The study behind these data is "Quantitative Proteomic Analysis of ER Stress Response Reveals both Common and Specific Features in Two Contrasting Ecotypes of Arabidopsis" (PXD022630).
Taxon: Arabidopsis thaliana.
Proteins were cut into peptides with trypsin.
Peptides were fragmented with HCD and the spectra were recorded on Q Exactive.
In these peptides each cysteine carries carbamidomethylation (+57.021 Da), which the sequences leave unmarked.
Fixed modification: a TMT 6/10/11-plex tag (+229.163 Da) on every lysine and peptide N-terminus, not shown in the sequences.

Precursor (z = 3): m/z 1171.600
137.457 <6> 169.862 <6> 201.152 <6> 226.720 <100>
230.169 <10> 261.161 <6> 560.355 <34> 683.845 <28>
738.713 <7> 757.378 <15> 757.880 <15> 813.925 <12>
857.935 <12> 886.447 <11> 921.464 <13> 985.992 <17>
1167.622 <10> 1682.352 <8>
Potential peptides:
1) KQNCFDDFISGAEYLVSAGYTQPSK - probable
PTMs: only the fixed ones
Molecular formula: C149[13C]12H245N34[15N]3O48S
Intensity explained: 50%
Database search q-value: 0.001
Residues whose order the peaks leave open: K1-D7, S10-A12, Y14-V16, S17-Q22, P23-K25
Interpreted peaks:
137.457 <6>(unassigned) 169.862 <6>(unassigned) 201.152 <6>(unassigned) 226.720 <100>(unassigned)
230.169 <10>(tag ion) 261.161 <6>(int FI) 560.355 <34>(y3) 683.845 <28>(b7++)
738.713 <7>(unassigned) 757.378 <15>(b8++) 757.880 <15>(b8++ M+1) 813.925 <12>(b9++)
857.935 <12>(unassigned) 886.447 <11>(unassigned) 921.464 <13>(b12++) 985.992 <17>(b13++)
1167.622 <10>(y9) 1682.352 <8>(unassigned)